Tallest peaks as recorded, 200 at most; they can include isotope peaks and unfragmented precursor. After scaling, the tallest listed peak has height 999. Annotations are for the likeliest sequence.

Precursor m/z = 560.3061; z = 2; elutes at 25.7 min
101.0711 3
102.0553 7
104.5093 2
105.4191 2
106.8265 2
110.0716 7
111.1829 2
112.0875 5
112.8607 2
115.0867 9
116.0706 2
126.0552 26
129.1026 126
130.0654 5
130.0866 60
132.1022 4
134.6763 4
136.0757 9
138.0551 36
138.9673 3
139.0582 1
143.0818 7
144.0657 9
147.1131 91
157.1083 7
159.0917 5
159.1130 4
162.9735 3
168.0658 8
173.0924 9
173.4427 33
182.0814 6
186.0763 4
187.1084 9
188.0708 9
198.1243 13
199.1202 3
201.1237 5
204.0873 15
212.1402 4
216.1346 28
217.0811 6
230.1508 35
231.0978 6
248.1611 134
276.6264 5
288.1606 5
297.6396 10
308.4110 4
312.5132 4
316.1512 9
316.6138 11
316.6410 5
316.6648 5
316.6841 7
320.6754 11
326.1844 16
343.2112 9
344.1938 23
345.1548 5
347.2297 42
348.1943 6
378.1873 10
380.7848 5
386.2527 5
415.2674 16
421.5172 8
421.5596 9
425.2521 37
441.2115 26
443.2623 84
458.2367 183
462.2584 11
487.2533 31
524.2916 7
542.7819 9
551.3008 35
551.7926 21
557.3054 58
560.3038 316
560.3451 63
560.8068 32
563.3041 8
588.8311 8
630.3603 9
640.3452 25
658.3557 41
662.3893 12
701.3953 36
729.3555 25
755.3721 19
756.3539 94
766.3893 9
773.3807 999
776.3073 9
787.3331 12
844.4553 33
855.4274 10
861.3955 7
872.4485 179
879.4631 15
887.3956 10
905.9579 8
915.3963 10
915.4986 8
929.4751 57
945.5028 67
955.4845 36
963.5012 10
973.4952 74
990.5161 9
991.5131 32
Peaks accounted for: y1 +K 147.1131; y2 +T 248.1611; y3 +V 347.2297; y4 +D 462.2584; y5 +T 563.3041; y9 963.5012; b3 +RSV 343.2112; b4 +D 458.2367; b5 +V 557.3054; b6 +T 658.3557; b7 +D 773.3807; b8 +V 872.4485; b9 +T 973.4952; b9++ 487.2533; y1-H2O 129.1026; y1-NH3 130.0866; y2-H2O 230.1508; b3-NH3 326.1844; b4-NH3 441.2115; b6-H2O 640.3452; b6-H2O++ 320.6754; b7-H2O 755.3721; b7-NH3 756.3539; b7-H2O++ 378.1873; b8-NH3 855.4274; b9-H2O 955.4845; a6 630.3603; a8 844.4553; a9 945.5028; prec-H2O++ 551.3008; prec-NH3++ 551.7926; prec++ 560.3038; int SV-CO 159.1130; int SV 187.1084; int VT 201.1237; int TD 217.0811; int DVT 316.1512; immonium R-NH3 112.0875; prec++ iso1 560.8068
Hits: {"RSVDVTDVTK": 0.99}
Chemical formula: C46H82N14O18
Calculated mass: 1118.5932 Da
Backbone bonds with an ion: 8 of 9
Source protein: Lysine-specific demethylase PHF2 (PHF2, O75151)
Residues: 157-166
Organism: Homo sapiens
Precursor neutral mass: 1118.598 Da
Order not shown by the fragments: S2-V3

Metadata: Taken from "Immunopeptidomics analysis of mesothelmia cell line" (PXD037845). The sample material stems from Homo sapiens. The analysis was done without digesting the sample with a protease. Data were collected on Orbitrap Fusion.